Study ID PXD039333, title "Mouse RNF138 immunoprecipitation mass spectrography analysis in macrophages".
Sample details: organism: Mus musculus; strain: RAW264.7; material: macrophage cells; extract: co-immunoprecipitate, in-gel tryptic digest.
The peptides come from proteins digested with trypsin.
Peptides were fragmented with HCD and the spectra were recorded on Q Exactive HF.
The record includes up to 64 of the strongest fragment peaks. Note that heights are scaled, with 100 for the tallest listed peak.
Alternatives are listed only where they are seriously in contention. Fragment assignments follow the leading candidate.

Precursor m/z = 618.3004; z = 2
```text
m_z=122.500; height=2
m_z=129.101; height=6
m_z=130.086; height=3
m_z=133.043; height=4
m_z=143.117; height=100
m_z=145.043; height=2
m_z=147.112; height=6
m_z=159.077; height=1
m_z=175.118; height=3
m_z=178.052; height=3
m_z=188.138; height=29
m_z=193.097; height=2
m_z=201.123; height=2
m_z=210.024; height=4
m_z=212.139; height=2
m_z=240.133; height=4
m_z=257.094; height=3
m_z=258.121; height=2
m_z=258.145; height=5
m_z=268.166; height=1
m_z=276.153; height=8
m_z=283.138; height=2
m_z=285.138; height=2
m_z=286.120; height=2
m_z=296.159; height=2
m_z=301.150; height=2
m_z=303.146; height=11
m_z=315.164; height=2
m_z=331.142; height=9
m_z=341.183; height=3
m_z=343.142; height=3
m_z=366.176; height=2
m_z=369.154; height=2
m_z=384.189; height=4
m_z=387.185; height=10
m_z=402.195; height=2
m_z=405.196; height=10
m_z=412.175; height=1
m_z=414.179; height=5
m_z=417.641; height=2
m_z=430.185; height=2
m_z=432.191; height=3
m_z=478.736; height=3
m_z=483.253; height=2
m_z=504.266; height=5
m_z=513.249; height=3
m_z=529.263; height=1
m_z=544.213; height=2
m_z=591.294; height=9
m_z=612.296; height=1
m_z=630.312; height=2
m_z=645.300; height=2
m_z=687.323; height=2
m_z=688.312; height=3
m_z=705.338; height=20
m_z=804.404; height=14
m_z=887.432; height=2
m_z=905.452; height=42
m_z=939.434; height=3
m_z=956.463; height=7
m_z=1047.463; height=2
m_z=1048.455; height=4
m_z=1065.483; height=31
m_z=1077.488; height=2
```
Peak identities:
147.112,y1
276.153,y2
405.196,y3
504.266,y4
591.294,y5
705.338,y6
804.404,y7
905.452,y8
1065.483,y9
331.142,b2
432.191,b3
645.300,b5
129.101,y1-18
130.086,y1-17
258.145,y2-18
387.185,y3-18
687.323,y6-18
688.312,y6-17
1048.455,y9-17
414.179,b3-18
513.249,b4-18
143.117,a1
303.146,a2
201.123,internal TV
283.138,internal VNS-18
301.150,internal VNS
315.164,internal TVN
402.195,internal TVNS
430.185,internal NSVE
133.043,immonium C(cam)
Best match: (cam)-LC(cam)TVNSVEEK
Assignment confidence: 0.80
Next best: none found
Measured neutral mass: 1234.586 Da